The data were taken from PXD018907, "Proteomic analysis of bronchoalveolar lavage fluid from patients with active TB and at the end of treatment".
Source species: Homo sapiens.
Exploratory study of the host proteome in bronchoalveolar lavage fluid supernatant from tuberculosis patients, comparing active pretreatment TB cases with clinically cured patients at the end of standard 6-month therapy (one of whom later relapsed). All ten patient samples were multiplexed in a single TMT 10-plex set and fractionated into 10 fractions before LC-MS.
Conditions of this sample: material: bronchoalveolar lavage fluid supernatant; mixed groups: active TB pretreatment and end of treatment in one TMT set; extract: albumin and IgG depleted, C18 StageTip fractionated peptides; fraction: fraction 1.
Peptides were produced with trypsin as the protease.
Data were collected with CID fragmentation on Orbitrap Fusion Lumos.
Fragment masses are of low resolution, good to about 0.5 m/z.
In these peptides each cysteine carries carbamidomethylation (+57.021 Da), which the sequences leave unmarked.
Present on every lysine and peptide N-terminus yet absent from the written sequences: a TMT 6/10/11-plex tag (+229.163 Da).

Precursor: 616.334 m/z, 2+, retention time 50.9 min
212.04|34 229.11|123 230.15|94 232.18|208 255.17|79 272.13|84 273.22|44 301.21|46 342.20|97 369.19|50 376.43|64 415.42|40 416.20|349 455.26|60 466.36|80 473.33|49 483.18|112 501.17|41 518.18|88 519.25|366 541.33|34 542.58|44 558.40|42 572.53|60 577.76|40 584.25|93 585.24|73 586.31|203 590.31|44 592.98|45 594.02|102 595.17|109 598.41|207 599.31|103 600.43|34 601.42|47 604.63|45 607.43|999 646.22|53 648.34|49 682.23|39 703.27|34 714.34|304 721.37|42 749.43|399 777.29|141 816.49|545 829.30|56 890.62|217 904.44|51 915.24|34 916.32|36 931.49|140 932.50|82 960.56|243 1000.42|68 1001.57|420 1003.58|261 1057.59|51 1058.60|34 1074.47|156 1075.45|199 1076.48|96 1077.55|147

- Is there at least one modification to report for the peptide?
  None to report.

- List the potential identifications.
  #1 ADGLYPNPR [very strong, 99%]

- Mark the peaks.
  272.13  y2
483.18  y4
816.49  y7
931.49  y8
301.21  b1
416.20  b2
473.33  b3
586.31  b4
749.43  b5
960.56  b7
1057.59  b8
255.17  y2-NH3
369.19  y3-NH3
455.26  b3-H2O
558.40  a4
607.43  p-H2O(2+)
932.50  y8 13C
1058.60  b8 13C

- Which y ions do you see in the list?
  y2, y4, y7 and y8.